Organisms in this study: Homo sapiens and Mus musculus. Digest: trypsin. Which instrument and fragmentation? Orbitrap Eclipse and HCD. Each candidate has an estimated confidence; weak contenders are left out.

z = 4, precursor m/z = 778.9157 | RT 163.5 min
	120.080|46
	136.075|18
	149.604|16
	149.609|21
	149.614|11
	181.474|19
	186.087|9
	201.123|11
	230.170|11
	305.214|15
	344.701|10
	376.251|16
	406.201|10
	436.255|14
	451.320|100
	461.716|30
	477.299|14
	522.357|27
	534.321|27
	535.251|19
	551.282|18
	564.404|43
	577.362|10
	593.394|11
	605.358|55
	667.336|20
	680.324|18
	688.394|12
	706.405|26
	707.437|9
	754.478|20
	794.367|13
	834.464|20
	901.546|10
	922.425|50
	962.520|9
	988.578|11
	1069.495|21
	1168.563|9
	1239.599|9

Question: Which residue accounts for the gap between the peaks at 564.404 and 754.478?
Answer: The difference is 190.074, which corresponds to tryptophan (W) with oxidation to kynurenine, residue mass 190.074.

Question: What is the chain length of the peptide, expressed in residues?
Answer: 23 residues.

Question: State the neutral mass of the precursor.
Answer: The neutral mass is 3111.634 Da, from (m/z − 1.00728) × 4.

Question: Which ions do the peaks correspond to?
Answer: [(120.080, "imm. F"), (136.075, "imm. Y"), (186.087, "int AN"), (201.123, "int SL"), (305.214, "cleaved tag"), (376.251, "b1"), (451.320, "y1"), (477.299, "b2"), (534.321, "b3"), (564.404, "y2"), (577.362, "a4"), (605.358, "b4"), (688.394, "b5-H2O"), (706.405, "b5"), (754.478, "y3"), (834.464, "b6"), (901.546, "y4"), (962.520, "b7"), (988.578, "y5")]

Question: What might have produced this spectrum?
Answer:
  [TMTpro]-ATGATQQDANASSLLDIYSFW[Trp->Kynurenin]LK[TMTpro] (confidence 0.90)